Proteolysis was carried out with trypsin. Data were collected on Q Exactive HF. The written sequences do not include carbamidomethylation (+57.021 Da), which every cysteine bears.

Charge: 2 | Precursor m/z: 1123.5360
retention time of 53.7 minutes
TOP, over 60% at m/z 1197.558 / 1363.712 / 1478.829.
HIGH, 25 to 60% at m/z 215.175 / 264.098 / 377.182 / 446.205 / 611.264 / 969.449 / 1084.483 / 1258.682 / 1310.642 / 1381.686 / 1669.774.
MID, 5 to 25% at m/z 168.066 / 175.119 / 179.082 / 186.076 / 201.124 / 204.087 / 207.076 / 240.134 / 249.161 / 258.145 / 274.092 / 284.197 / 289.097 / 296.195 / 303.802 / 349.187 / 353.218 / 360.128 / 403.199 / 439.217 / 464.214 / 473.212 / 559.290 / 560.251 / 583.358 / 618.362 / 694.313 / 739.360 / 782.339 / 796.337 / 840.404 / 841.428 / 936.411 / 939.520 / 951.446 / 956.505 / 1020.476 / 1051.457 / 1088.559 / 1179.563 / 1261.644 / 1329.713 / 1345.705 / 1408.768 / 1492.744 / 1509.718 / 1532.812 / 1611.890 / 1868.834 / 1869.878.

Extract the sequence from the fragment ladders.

Precursor m/z 1123.5360, charge 2+, neutral mass 2245.057 Da.

y series, read from the C-terminus, starting from water plus a proton (19.018):
y? 439.217: +420.199 = an unassigned stretch
y? 611.264: +172.047 = a gap consistent with D + G
y? 739.360: +128.096 = K
y? 840.404: +101.044 = T
y? 969.449: +129.045 = E
y? 1084.483: +115.034 = D
y? 1197.558: +113.075 = L/I
y? 1310.642: +113.084 = L/I
y? 1381.686: +71.044 = A
y? 1669.774: +288.088 = a gap consistent with C(+57.02) + Q
y? 1869.878: +200.104 = a gap consistent with L/I + S, or T + V
From the last y ion to the whole peptide (MH+): 376.19 = an unassigned stretch

b series, N-terminal residue first, counted from a proton (1.007):
b1 207.076: +206.069 = Y with the terminal +43.01
b2 264.098: +57.022 = G
b3 377.182: +113.084 = L/I
b4 464.214: +87.032 = S
b? 936.411: +472.197 = an unassigned stretch

Joining the ladders at b 464.214 and y 1669.774: 113.08 = L/I

That gives [Carbamyl]-YGLSL<288.088>ALLDETK<172.047><420.199>; these steps do not settle the rest. Read L as L or I.

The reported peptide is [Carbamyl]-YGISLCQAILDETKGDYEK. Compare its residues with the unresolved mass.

- C[Carbamidomethyl]Q: calculated 288.089, observed 288.088
- GD: calculated 172.048, observed 172.047
- YEK: calculated 420.201, observed 420.199
Peptide mass: 2245.057 Da (calculated).

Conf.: fairly high
Identified fragments: a1 (179.082) | internal IS (201.124) | b1 (207.076) | y2-H2O (258.145) | b2 (264.098) | internal CQ (289.097) | a3 (349.187) | b3 (377.182) | y3 (439.217) | b4-H2O (446.205) | b4 (464.214) | internal LCQA (473.212) | b5-H2O (559.290) | y5 (611.264) | y6 (739.360) | y7 (840.404) | b8 (936.411) | y8-H2O (951.446) | y8 (969.449) | y9 (1084.483) | y10-H2O (1179.563) | y10 (1197.558) | y11 (1310.642) | y12 (1381.686) | y13 (1509.718) | y14 (1669.774) | y16 (1869.878)